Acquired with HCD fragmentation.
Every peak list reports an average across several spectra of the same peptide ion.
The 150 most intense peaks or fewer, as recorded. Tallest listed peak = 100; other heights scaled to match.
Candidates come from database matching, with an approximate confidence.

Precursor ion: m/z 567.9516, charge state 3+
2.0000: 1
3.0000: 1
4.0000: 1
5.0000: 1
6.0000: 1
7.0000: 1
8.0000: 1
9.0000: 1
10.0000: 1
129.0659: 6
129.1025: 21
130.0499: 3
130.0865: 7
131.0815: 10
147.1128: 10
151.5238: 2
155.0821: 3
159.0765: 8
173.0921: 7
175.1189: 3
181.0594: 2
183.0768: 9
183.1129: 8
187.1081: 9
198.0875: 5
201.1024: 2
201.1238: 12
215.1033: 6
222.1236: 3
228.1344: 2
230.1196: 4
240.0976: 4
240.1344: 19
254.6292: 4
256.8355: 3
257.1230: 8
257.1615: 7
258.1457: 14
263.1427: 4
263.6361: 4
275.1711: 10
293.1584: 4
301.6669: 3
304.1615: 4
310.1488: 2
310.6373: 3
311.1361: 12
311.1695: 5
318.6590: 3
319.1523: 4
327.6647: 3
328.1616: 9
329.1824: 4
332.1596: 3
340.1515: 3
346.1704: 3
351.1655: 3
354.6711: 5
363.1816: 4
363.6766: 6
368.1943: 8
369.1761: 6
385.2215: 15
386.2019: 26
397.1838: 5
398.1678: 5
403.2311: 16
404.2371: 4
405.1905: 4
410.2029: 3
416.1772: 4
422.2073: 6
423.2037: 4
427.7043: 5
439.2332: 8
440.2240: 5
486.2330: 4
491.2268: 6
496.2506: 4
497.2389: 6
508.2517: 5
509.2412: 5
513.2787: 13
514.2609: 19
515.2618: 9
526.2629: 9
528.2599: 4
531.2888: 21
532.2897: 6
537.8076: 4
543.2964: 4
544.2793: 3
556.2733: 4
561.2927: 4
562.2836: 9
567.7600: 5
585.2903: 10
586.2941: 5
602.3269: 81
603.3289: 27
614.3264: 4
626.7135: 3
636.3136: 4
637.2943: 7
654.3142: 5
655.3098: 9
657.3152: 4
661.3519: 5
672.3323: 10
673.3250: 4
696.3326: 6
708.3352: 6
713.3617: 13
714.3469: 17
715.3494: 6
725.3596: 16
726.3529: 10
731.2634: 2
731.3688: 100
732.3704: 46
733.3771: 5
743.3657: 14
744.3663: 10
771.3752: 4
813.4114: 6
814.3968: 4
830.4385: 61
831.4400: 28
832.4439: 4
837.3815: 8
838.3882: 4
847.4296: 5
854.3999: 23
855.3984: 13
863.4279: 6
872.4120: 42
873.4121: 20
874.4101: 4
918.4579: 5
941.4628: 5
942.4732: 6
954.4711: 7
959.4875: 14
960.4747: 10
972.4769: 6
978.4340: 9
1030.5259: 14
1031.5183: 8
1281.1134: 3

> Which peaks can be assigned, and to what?
147.1128 = y1 | 275.1711 = y2 | 403.2311 = y3 | 531.2888 = y4 | 602.3269 = y5 | 301.6669 = y5++ | 731.3688 = y6 | 830.4385 = y7 | 959.4875 = y8 | 1030.5259 = y9 | 258.1457 = b2 | 329.1824 = b3 | 544.2793 = b5 | 672.3323 = b6 | 743.3657 = b7 | 872.4120 = b8 | 714.3469 = b13++ | 129.1025 = y1-H2O | 130.0865 = y1-NH3 | 257.1615 = y2-H2O | 385.2215 = y3-H2O | 386.2019 = y3-NH3 | 513.2787 = y4-H2O | 514.2609 = y4-NH3 | 713.3617 = y6-H2O | 813.4114 = y7-NH3 | 941.4628 = y8-H2O | 240.1344 = b2-H2O | 311.1695 = b3-H2O | 439.2332 = b4-H2O | 526.2629 = b5-H2O | 263.6361 = b5-H2O++ | 655.3098 = b6-NH3 | 327.6647 = b6-H2O++ | 725.3596 = b7-H2O | 363.1816 = b7-H2O++ | 363.6766 = b7-NH3++ | 854.3999 = b8-H2O | 427.7043 = b8-H2O++ | 257.1230 = internal-QQ | 328.1616 = internal-AQQ | 416.1772 = internal-SQAE | 404.2371 = y3 isotope | 515.2618 = y4-NH3 isotope | 532.2897 = y4 isotope | 603.3289 = y5 isotope | 673.3250 = b6 isotope | 726.3529 = b7-H2O isotope | 732.3704 = y6 isotope | 733.3771 = y6 2nd isotope | 744.3663 = b7 isotope | 831.4400 = y7 isotope | 832.4439 = y7 2nd isotope | 855.3984 = b8-H2O isotope | 873.4121 = b8 isotope | 874.4101 = b8 2nd isotope | 960.4747 = y8 isotope | 1031.5183 = y9 isotope

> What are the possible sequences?
#1 EKAQSQAEVEAQQQK (99%)